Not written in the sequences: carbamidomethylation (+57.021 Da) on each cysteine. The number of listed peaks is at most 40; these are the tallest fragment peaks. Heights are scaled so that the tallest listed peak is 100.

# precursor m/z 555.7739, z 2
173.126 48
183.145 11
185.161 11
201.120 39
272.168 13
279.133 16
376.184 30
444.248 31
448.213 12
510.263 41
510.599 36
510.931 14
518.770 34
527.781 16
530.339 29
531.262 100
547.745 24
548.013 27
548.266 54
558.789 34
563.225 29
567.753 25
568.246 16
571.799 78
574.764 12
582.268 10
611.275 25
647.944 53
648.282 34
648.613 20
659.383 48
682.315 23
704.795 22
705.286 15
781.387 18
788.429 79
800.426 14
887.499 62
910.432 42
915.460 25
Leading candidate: VTVEQDYEK
Certainty: leaning, 75%
Other contenders: another sequence or form (doubtful, 25%)
Peak annotations: a2 = 173.126, b2 = 201.120, y5 = 682.315, y7 = 910.432

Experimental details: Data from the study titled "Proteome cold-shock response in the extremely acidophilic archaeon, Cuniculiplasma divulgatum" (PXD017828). Organism: Cuniculiplasma divulgatum. The sample: strain: S5 (JCM 30642T); material: cells; medium: modified DSMZ medium 88. Proteins were subjected to digestion with trypsin.